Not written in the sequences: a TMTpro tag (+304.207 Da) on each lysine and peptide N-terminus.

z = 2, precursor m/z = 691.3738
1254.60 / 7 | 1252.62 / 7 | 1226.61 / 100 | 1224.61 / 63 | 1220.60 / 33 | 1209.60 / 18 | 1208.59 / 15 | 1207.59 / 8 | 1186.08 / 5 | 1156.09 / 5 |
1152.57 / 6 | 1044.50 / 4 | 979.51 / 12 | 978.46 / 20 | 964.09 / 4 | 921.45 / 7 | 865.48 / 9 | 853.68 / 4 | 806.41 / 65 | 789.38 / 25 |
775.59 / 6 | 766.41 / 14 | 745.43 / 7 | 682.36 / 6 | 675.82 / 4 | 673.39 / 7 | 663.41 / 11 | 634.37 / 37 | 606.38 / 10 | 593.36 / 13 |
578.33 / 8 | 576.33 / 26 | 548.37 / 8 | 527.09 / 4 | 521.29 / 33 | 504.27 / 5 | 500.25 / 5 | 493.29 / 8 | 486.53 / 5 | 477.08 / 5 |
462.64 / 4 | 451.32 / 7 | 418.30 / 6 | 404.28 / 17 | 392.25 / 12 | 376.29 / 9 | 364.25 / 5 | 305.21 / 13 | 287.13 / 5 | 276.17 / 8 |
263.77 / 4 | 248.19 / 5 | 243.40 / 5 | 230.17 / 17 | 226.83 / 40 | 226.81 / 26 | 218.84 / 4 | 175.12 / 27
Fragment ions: {"y1": 175.12, "y6": 806.41, "y7": 921.45, "y8": 978.46, "b1": 404.28, "b3": 576.33, "b4": 766.41, "b5": 865.48, "b6": 979.51, "y2-NH3": 287.13, "y4-NH3": 500.25, "y6-NH3": 789.38, "a1": 376.29, "precursor-H2O++": 682.36, "tag ion": 305.21}
Top candidate: VGDW(kyn)VNVER
ID confidence: highly likely, 90%
Share of listed intensity explained: 30% | Cleavages seen: 7 of 8 | Residues the ladder does not order: V7-E8

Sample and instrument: Enzyme used for proteolysis: trypsin. The instrument in this experiment was Orbitrap Fusion Lumos.